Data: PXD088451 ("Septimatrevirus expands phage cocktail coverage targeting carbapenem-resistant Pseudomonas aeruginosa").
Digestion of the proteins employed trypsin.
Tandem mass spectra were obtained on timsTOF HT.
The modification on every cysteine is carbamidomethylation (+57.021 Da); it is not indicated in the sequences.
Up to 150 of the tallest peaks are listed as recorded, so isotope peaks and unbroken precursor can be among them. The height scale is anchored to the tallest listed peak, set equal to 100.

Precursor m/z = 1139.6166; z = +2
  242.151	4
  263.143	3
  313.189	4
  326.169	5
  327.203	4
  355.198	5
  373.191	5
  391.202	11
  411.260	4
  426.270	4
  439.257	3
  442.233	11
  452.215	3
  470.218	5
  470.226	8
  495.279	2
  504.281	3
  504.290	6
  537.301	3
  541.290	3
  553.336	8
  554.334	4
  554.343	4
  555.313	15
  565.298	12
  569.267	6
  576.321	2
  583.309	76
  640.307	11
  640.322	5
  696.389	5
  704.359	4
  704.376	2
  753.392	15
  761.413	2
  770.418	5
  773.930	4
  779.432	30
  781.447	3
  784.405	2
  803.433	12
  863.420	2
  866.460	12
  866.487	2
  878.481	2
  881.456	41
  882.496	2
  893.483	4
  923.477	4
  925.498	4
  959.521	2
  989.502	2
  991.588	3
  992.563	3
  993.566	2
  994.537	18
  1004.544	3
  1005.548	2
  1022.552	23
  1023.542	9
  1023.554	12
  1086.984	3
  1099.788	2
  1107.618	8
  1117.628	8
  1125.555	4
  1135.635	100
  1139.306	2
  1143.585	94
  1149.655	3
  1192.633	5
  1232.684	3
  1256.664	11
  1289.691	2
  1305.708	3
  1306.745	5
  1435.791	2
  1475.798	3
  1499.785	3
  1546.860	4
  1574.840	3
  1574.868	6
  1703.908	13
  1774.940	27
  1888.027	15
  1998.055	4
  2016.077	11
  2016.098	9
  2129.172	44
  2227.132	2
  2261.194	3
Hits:
1. GSPIDLPVSGVIPGWVEALQLM 0.99
Formula: C105H168N24O30S | Error: +4.7 ppm | Explained intensity: 75% | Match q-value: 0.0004 | Measured neutral mass: 2277.219 Da | Termini: one end was not made by the enzyme | Residues whose order the peaks leave open: G1-I4, P7-V8
Labelled peaks:
int(LQ): 242.151
y2: 263.143
int(ALQ): 313.189
int(PID): 326.169
a4: 327.203
b4: 355.198
y3-18: 373.191
y3: 391.202
int(ALQL): 426.270
int(PIDL): 439.257
a5: 442.233
b5-18: 452.215
b5: 470.226
y4: 504.281
int(PVSGVI): 553.336
int(PVSGVI)+i: 554.334
int(PVSGVI)+i: 554.343
a6: 555.313
b6-18: 565.298
b6: 583.309
int(PGWVEA): 640.307
y6: 704.359
b8-18: 761.413
b8: 779.432
y7: 803.433
b9: 866.460
b10: 923.477
y8: 989.502
b11-18: 1004.544
b11-18+i: 1005.548
b11: 1022.552
b11+i: 1023.554
b12-18: 1117.628
y10-18: 1125.555
b12: 1135.635
y10: 1143.585
b13: 1232.684
y11: 1256.664
b14: 1289.691
b15: 1475.798
y14: 1499.785
a16: 1546.860
b16: 1574.868
b17: 1703.908
b18: 1774.940
b19: 1888.027
b20-18: 1998.055
b20: 2016.077
b21: 2129.172